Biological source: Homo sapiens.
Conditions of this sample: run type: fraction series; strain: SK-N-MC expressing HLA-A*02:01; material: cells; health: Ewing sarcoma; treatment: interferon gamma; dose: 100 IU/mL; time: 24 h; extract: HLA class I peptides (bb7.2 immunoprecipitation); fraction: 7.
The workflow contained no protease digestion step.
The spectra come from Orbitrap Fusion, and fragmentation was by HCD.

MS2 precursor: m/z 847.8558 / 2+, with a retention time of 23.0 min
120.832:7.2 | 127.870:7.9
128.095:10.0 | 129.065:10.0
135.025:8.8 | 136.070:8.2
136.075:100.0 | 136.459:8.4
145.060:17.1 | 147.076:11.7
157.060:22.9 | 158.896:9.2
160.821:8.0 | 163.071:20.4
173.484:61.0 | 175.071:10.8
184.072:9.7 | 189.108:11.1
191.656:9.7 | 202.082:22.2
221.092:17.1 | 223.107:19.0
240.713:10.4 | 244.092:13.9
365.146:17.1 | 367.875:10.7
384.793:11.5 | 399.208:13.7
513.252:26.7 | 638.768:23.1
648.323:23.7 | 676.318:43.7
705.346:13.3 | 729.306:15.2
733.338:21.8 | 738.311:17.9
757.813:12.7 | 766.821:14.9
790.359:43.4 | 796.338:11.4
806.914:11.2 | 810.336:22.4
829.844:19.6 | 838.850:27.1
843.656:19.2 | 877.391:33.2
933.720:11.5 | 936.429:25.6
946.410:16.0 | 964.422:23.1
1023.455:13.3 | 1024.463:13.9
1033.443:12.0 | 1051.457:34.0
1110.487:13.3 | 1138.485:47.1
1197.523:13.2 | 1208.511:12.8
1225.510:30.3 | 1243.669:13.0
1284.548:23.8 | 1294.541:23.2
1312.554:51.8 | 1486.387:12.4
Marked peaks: y2 +SG 163.07, b3 +RNQ 399.21, b5 +GG 513.25, b6 +Y 676.32, b7 +G 733.34, b8 +G 790.36, b9 +S 877.39, b10 +S 964.42, b11 +S 1051.46, b12 +S 1138.49, b13 +S 1225.51, b14 +S 1312.55, b15 2+ +Y 738.31, b16 2+ +G 766.82, b17 2+ +S 810.34, y2-H2O 145.06, y3-H2O 202.08, y4-H2O 365.15, b10-H2O 946.41, b11-H2O 1033.44, b14-H2O 1294.54, b15-H2O 2+ 729.31, b16-H2O 2+ 757.81, a6 648.32, a7 705.35, a10 936.43, a11 1023.46, a12 1110.49, a13 1197.52, a14 1284.55, p-H2O 2+ 838.85, int SS-CO 147.08, int SS-H2O 157.06, int SS 175.07, int GY 221.09, immonium Y 136.08, a11 M+1 1024.46
Putative peptide: RNQGGYGGSSSSSSYGSG
Confidence: very strong, 99%
Mods: none; Elemental formula: C66H99N23O30; Monoisotopic mass: 1693.6928 Da; Precursor mass error: +2.5 ppm; Backbone bonds with an ion: 14 of 17; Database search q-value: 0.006; Observed mass: 1693.697 Da; Stretches of unproven order: R1-Q3